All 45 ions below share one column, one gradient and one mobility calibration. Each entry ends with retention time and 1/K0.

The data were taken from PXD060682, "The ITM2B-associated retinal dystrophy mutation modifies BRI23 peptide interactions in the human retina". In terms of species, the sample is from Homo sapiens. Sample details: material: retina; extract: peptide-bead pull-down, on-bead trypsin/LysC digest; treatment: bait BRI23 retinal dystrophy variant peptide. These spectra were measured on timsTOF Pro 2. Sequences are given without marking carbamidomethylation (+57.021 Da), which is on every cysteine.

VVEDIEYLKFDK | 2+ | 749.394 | 29.6 min | 1.063
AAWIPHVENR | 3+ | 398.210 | 19.7 min | 0.785
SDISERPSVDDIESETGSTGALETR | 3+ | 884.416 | 24.9 min | 0.970
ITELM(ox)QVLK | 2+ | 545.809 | 32.6 min | 0.877
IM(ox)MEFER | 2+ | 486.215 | 23.8 min | 0.850
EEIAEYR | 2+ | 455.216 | 11.1 min | 0.819
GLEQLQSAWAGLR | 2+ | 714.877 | 37.1 min | 0.987
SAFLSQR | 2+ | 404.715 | 12.9 min | 0.764
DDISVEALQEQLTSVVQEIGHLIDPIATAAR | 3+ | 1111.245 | 42.6 min | 1.176
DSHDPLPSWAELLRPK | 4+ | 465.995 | 39.2 min | 0.786
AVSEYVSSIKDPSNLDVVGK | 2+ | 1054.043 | 28.7 min | 1.233
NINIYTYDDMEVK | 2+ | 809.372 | 31.0 min | 1.057
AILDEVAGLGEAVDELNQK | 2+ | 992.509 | 42.0 min | 1.192
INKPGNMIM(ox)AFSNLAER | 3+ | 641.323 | 36.5 min | 0.850
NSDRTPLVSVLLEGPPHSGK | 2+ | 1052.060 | 33.8 min | 1.207
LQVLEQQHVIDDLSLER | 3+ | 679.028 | 33.0 min | 0.878
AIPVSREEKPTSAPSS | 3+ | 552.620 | 9.7 min | 0.791
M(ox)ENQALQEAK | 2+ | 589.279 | 9.5 min | 0.915
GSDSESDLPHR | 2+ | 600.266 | 7.5 min | 0.904
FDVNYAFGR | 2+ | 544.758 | 29.5 min | 0.872
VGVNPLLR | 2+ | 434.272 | 22.3 min | 0.792
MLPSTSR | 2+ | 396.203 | 8.4 min | 0.748
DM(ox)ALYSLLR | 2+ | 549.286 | 39.4 min | 0.884
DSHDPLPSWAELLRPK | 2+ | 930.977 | 39.2 min | 1.144
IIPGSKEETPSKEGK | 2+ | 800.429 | 6.9 min | 1.101
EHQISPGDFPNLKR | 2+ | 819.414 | 20.5 min | 1.067
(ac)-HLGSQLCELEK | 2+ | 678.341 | 18.7 min | 0.977
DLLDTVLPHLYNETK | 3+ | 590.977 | 41.8 min | 0.892
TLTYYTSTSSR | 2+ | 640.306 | 14.4 min | 0.936
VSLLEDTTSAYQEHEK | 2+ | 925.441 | 23.5 min | 1.181
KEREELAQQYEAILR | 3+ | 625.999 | 26.2 min | 0.864
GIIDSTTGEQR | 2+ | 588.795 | 12.0 min | 0.894
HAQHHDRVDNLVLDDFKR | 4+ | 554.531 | 18.9 min | 0.816
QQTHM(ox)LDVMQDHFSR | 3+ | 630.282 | 24.6 min | 0.897
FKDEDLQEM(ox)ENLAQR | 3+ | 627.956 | 29.9 min | 0.830
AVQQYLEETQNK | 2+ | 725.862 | 18.1 min | 0.993
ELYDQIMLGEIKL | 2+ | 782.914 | 42.3 min | 1.057
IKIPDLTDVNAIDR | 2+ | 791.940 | 33.5 min | 1.070
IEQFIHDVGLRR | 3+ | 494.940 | 21.8 min | 0.780
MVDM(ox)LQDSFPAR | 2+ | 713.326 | 31.8 min | 0.988
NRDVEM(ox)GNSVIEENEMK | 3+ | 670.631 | 19.0 min | 0.943
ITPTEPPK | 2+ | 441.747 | 8.7 min | 0.786
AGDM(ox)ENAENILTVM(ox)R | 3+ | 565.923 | 36.0 min | 0.829
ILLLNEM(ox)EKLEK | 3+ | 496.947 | 35.9 min | 0.822
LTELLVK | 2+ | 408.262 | 21.7 min | 0.775